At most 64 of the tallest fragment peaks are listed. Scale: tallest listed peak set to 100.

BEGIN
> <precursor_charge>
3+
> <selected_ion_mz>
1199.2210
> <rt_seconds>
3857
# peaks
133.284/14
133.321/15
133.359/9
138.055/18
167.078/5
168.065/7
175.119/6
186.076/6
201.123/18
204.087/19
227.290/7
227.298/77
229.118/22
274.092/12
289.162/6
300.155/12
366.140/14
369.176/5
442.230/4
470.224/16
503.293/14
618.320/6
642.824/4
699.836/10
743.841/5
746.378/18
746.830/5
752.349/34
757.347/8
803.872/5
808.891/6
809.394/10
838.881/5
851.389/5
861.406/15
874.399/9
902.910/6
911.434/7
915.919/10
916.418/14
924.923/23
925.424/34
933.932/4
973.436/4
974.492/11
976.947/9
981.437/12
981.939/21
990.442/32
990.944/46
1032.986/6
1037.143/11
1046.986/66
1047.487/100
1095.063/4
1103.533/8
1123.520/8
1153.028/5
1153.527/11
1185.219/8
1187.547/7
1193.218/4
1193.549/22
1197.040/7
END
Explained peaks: 175.119 [y1+]; 289.162 [y2+]; 503.293 [y4+]; 618.320 [y5+]; 746.378 [y6+]; 861.406 [y7+]; 974.492 [y8+]; 1103.533 [y9+]; 752.349 [y13++]; 808.891 [y14++]; 229.118 [b2+]; 300.155 [b3+]; 851.389 [b8+]; 699.836 [b12++]; 757.347 [b13++]; 838.881 [b14++]; 874.399 [b15++]; 924.923 [b16++]; 990.442 [b17++]; 1046.986 [b18++]; 1153.028 [b20++]; 1187.547 [y10-NH3+]; 743.841 [y13-NH3++]; 1032.986 [y18-H2O++]; 369.176 [b4-H2O+]; 470.224 [b5-H2O+]; 915.919 [b16-H2O++]; 916.418 [b16-NH3++]; 981.437 [b17-H2O++]; 981.939 [b17-NH3++]; 201.123 [a2+]; 1193.218 [prec-H2O+++]; 1193.549 [prec-NH3+++]; 809.394 [y14++ iso1]; 925.424 [b16++ iso1]; 990.944 [b17++ iso1]; 1047.487 [b18++ iso1]; 1153.527 [b20++ iso1]
Peptide call: DIASTPHELYRN(+0.98)DYATMLPDSTEIDQDTINR - 90%
Modifications: deamidation on N12
Chemical formula: C152H235N41O58S
Theoretical neutral mass: 3594.6420 Da
Intensity explained: 69%
Backbone bonds with an ion: 19 of 30
Protein's organism: Homo sapiens
Observed mass: 3594.641 Da

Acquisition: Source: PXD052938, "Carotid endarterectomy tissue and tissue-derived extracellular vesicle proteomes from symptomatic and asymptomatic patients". Sample: Homo sapiens. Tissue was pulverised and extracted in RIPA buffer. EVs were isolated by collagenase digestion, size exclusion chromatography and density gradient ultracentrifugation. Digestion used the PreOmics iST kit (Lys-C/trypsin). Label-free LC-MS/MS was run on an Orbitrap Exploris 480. Digestion of the proteins employed trypsin. Instrument and fragmentation method: Orbitrap Exploris 480, HCD.